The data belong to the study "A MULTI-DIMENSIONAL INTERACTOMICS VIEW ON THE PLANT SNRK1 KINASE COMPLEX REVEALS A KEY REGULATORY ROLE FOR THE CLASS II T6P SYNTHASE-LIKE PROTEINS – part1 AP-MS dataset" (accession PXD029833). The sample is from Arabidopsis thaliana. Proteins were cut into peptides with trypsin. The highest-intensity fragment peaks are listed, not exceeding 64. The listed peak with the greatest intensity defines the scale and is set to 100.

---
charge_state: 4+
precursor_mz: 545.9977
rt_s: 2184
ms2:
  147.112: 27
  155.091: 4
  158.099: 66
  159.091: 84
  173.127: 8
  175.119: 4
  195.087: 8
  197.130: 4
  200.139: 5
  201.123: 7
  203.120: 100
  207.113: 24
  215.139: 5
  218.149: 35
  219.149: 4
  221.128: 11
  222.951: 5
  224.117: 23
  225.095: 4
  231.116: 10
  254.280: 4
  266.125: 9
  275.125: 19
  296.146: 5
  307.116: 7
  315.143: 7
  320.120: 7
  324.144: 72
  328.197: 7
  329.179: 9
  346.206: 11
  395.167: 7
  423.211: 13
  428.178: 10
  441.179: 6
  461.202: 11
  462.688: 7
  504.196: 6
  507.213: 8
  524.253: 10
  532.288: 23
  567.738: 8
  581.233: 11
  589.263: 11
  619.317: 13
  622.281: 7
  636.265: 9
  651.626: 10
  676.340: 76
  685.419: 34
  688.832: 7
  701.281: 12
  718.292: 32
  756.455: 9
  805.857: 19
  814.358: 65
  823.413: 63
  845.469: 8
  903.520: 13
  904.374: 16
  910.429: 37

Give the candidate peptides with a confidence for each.
MVWHHQEADHSFGSWQAK (confidence 99%)

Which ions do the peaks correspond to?
147.112 [y(1)], 159.091 [W immonium], 200.139 [y(2)-H2O], 201.123 [y(2)-NH3], 203.120 [a(2)], 218.149 [y(2)], 225.095 [int(HS)], 231.116 [b(2)], 266.125 [int(HQ)], 275.125 [int(HH)], 315.143 [int(WQ)], 324.144 [int(WH)], 328.197 [y(3)-H2O], 329.179 [y(3)-NH3], 346.206 [y(3)], 395.167 [int(HQE)], 423.211 [int(VWH)], 461.202 [int(WHH)], 524.253 [y(9)++], 532.288 [y(4)], 567.738 [b(9)++], 589.263 [int(WHHQ)], 619.317 [y(5)], 636.265 [b(10)++], 676.340 [y(6)], 805.857 [y(14)-NH3++], 814.358 [y(14)++], 823.413 [y(7)], 910.429 [y(8)]

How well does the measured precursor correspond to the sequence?
Taking 545.9984 as the calculated m/z, the error equals -1.3 ppm.